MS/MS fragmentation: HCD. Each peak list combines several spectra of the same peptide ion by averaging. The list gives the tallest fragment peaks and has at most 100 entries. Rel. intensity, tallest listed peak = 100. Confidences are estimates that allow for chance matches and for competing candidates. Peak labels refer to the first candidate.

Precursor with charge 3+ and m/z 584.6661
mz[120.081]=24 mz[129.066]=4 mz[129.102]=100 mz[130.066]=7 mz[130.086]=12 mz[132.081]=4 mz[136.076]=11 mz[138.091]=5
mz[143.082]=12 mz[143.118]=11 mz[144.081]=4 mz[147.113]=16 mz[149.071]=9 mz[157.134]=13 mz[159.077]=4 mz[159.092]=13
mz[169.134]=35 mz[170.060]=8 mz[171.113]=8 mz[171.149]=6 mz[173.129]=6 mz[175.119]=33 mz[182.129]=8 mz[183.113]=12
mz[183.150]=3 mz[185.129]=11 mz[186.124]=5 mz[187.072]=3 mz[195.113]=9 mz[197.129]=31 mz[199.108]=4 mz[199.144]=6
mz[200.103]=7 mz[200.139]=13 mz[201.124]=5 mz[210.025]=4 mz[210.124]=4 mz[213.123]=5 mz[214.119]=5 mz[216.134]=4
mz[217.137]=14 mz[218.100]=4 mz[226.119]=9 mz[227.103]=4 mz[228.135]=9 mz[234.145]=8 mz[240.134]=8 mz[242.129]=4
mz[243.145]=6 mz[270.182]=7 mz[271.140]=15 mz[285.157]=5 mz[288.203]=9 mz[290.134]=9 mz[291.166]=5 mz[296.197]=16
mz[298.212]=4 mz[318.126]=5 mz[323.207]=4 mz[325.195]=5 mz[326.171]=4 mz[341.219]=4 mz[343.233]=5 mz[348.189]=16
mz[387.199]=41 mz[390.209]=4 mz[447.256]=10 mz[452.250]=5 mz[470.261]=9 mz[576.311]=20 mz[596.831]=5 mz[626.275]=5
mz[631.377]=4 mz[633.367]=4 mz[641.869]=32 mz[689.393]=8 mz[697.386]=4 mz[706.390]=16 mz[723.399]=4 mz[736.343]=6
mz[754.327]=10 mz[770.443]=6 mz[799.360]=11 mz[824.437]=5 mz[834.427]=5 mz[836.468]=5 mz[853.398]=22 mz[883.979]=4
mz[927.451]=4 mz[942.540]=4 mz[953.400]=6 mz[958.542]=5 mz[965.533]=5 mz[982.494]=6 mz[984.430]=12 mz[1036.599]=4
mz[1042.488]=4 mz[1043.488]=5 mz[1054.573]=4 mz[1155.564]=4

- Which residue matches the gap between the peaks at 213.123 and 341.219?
  That is a gap of 128.096, so it matches lysine (K) (residue mass 128.095).

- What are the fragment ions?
  147.113 [y1 +K], 234.145 [y2 +S], 291.166 [y3 +G], 348.189 [y4 +G], 447.256 [y5 +V], 631.377 [y7 +AI], 958.542 [y10 +PMV], 641.869 [y13++ +PAR], 706.390 [y14++ +E], 770.443 [y15++ +K], 213.123 [b2 +(fo)-AL], 341.219 [b3 +K], 171.113 [b3++], 470.261 [b4 +E], 596.831 [b11++], 129.102 [y1-H2O], 130.086 [y1-NH3], 216.134 [y2-H2O], 697.386 [y14-H2O++], 195.113 [b2-H2O], 323.207 [b3-H2O], 452.250 [b4-H2O], 185.129 [a2], 214.119 [internal-VGG], 270.182 [internal-IVG], 325.195 [internal-PAR]

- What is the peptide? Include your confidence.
    (fo)-ALKEPARPMVAIVGGSK	95%
  ALK(fo)EPARPMVAIVGGSK	5%
These differ only in where the modification sits.

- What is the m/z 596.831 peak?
  The signal at m/z 596.831 corresponds to b11++, namely the first 11 residues (ALKEPARPMVA), charge 2+.

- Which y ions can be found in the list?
  y1, y2, y3, y4, y5, y7, y10, y13, y14 and y15.

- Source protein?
  Phosphoglycerate kinase (pgk, P0A799), residues 177 to 193.

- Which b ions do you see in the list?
  b2, b3, b4 and b11.